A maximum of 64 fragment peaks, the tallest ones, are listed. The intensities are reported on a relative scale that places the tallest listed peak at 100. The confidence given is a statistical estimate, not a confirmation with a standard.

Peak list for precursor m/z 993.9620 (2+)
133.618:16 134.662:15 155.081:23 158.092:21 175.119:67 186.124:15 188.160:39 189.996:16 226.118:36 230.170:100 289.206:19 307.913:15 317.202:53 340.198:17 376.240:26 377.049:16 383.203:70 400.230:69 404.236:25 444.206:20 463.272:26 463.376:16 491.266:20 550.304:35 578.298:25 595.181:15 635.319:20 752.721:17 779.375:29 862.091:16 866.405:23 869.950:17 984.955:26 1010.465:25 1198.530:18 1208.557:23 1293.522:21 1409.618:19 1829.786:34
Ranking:
1. (tmt)-SSSSGSGSGSTSAGSSSPGAR | secure
PTMs: a TMT 6/10/11-plex tag on the N-terminus
Chemical formula: C72[13C]4H128N25[15N]O36
Mass error: +0.3 ppm
Backbone bonds with an ion: 11 of 20
Protein match: Aspartyl/asparaginyl beta-hydroxylase (ASPH, Q12797)
Position in protein: 13-33
Measured neutral mass: 1985.909 Da
Peptide ends: one end was not made by the enzyme
Fragment matches:
internal PG	155.081
y1-NH3	158.092
y1	175.119
internal PGA	226.118
cleaved tag	230.170
a1	289.206
b1	317.202
a2	376.240
y4-NH3	383.203
y4	400.230
b2	404.236
a3	463.272
b3	491.266
a4	550.304
b4	578.298
b5	635.319
b7	779.375
b8	866.405
precursor-H2O^2	984.955
b10	1010.465
b12	1198.530
y14	1208.557
y17	1409.618

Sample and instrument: Species: Homo sapiens. Sample details: strain: KKU-213; material: biliary tract cancer cells; extract: whole proteome. The digestion used trypsin. The experiment used Q Exactive as its mass spectrometer.